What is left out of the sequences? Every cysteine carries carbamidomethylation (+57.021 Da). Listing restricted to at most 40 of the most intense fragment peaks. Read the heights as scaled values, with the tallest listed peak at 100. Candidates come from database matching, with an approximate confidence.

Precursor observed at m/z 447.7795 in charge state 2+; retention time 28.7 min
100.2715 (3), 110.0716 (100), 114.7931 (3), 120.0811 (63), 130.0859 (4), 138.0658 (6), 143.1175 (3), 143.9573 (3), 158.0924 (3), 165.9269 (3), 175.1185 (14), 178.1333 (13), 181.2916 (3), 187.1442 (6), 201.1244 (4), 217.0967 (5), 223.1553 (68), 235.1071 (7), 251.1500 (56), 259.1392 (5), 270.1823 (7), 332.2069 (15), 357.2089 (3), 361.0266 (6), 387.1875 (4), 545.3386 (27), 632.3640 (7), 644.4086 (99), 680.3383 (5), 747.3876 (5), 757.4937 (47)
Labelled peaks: [(175.1185, "y1"), (545.3386, "y5"), (644.4086, "y6"), (757.4937, "y7"), (251.1500, "b2"), (158.0924, "y1-NH3"), (259.1392, "y2-NH3"), (332.2069, "b3-H2O"), (223.1553, "a2"), (201.1244, "VT internal"), (270.1823, "LVG internal"), (110.0716, "imm. H")]
Interpretation: HLVGIVTR (prob. 99%)
Modifications: none | Elemental formula: C40H71N13O10 | Matched intensity: 75% | Bond coverage: 4 of 7 | Neutral mass: 893.544 Da | Residues whose order the peaks leave open: G4-T7

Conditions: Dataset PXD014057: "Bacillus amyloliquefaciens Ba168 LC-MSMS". Biological source: Bacillus amyloliquefaciens. Peptides were generated by digestion with trypsin. MS/MS acquired on Q Exactive.